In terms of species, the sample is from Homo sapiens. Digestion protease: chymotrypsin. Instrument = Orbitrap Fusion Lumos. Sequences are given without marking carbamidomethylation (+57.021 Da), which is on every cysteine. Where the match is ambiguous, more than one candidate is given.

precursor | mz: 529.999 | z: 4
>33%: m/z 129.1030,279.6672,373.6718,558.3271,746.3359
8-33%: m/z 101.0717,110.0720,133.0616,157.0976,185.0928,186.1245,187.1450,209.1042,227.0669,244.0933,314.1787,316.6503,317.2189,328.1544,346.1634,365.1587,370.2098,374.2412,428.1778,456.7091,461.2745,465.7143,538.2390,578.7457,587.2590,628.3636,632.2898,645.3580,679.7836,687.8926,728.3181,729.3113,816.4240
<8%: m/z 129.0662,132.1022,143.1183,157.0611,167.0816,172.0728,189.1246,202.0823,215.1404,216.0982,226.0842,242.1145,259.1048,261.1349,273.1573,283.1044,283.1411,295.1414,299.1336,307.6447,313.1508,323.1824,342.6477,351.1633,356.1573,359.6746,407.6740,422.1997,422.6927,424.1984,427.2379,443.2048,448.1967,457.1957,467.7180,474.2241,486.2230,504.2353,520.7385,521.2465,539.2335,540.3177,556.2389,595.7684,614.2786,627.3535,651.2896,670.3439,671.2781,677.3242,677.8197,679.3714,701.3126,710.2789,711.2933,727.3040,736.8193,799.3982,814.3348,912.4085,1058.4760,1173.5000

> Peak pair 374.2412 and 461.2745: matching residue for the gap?
Peak-to-peak difference 87.0333; matches serine (S), residue mass 87.0320.

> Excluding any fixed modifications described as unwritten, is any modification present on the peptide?
No, there is none to report.

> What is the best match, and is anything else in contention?
AHHGTQNPSQDQGNSPSGKGL
Match confidence: 99%

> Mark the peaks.
imm(Q) (101.07) | imm(H) (110.07) | y1 (132.10) | internal-PS-28 (157.10) | internal-PS-18 (167.08) | internal-GN (172.07) | internal-PS (185.09) | internal-GK (186.12) | y2 (189.12) | internal-NS (202.08) | b2 (209.10) | internal-SQ (216.10) | internal-PSG (242.11) | internal-QD (244.09) | internal-GNS (259.10) | internal-SGK (273.16) | y6^2 (279.67) | internal-PSQ-18 (295.14) | internal-NPS (299.13) | b6-18^2 (307.64) | internal-PSQ (313.15) | y7-18^2 (314.18) | b6^2 (316.65) | y3 (317.22) | y7^2 (323.18) | b3-18 (328.15) | b3 (346.16) | internal-GNSP (356.16) | b7-17^2 (365.16) | internal-PSGK (370.21) | b7^2 (373.67) | y4 (374.24) | b8^2 (422.20) | internal-HGTQ (424.20) | internal-PSQD (428.18) | b9-18^2 (456.71) | b9-17^2 (457.20) | y5 (461.27) | b9^2 (465.71) | b5-18 (486.22) | b5 (504.24) | b10-18^2 (520.74) | y11-18^2 (521.25) | y6-18 (540.32) | internal-PSQDQ (556.24) | y6 (558.33) | b11-17^2 (578.75) | b11^2 (587.26) | b6-18 (614.28) | y7-18 (627.35) | b6 (632.29) | y7 (645.36) | b12^2 (651.29) | b13-17^2 (671.28) | y14-18^2 (677.32) | y14-17^2 (677.82) | b7-18 (728.32) | b7-17 (729.31) | b14^2 (736.82) | b7 (746.34) | y9-17 (799.40) | y9 (816.42) | b9-18 (912.41) | b10 (1058.48) | b11 (1173.50)

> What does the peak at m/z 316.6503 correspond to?
The peak at m/z 316.6503 belongs to b6^2, i.e. the first 6 residues (AHHGTQ), charge 2+.

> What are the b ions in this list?
b2, b3, b5, b6, b7, b8, b9, b10, b11, b12 and b14.